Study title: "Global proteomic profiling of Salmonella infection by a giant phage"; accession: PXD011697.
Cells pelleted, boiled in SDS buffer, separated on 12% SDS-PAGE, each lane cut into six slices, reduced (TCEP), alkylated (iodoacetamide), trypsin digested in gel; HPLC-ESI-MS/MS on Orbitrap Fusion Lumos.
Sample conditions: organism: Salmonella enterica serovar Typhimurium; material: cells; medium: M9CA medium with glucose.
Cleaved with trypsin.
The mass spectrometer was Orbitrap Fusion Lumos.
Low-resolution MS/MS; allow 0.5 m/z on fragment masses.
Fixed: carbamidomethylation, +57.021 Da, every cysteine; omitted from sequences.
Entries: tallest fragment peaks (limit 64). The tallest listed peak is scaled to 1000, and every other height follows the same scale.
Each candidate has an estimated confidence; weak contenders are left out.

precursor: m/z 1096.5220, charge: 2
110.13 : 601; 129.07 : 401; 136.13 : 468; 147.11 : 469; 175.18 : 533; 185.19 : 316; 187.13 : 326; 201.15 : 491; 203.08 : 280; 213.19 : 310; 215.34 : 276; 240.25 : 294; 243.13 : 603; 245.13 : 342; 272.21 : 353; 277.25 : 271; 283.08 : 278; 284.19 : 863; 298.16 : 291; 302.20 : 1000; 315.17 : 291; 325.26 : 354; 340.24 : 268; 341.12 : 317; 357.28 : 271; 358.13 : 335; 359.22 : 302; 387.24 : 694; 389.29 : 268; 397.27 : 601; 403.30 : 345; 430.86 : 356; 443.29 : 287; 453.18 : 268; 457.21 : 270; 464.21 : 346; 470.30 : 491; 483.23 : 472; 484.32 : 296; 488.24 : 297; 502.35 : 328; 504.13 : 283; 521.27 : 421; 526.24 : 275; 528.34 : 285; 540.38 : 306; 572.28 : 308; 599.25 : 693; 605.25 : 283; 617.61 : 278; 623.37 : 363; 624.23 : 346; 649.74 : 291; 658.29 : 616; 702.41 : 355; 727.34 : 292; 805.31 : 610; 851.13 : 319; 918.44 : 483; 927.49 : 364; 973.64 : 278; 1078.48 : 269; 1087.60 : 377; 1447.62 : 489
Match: AETLMAQPFDAVIFHGDSDK
Estimated confidence: firm, 99%
Modified residues: none; Elemental formula: C97H146N24O32S; Monoisotopic mass: 2191.0256 Da; Precursor mass error: +1.8 ppm; Share of listed intensity explained: 40%; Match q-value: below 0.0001; Measured neutral mass: 2191.029 Da
Fragment ions:
110.13 : 601 "imm. H"; 129.07 : 401 "y1-H2O"; 136.13 : 468 "?"; 147.11 : 469 "y1"; 175.18 : 533 "?"; 185.19 : 316 "?"; 187.13 : 326 "?"; 201.15 : 491 "b2"; 203.08 : 280 "?"; 213.19 : 310 "?"; 215.34 : 276 "?"; 240.25 : 294 "?"; 243.13 : 603 "?"; 245.13 : 342 "?"; 272.21 : 353 "?"; 277.25 : 271 "?"; 283.08 : 278 "?"; 284.19 : 863 "b3-H2O"; 298.16 : 291 "?"; 302.20 : 1000 "b3"; 315.17 : 291 "?"; 325.26 : 354 "?"; 340.24 : 268 "?"; 341.12 : 317 "?"; 357.28 : 271 "?"; 358.13 : 335 "?"; 359.22 : 302 "?"; 387.24 : 694 "a4"; 389.29 : 268 "?"; 397.27 : 601 "b4-H2O"; 403.30 : 345 "?"; 430.86 : 356 "?"; 443.29 : 287 "?"; 453.18 : 268 "?"; 457.21 : 270 "?"; 464.21 : 346 "y4"; 470.30 : 491 "?"; 483.23 : 472 "?"; 484.32 : 296 "?"; 488.24 : 297 "?"; 502.35 : 328 "?"; 504.13 : 283 "y5-NH3"; 521.27 : 421 "y5"; 526.24 : 275 "?"; 528.34 : 285 "b5-H2O"; 540.38 : 306 "?"; 572.28 : 308 "?"; 599.25 : 693 "b6-H2O"; 605.25 : 283 "?"; 617.61 : 278 "?"; 623.37 : 363 "?"; 624.23 : 346 "?"; 649.74 : 291 "?"; 658.29 : 616 "y6"; 702.41 : 355 "?"; 727.34 : 292 "b7-H2O"; 805.31 : 610 "y7"; 851.13 : 319 "?"; 918.44 : 483 "y8"; 927.49 : 364 "?"; 973.64 : 278 "?"; 1078.48 : 269 "?"; 1087.60 : 377 "precursor-H2O^2+"; 1447.62 : 489 "y13"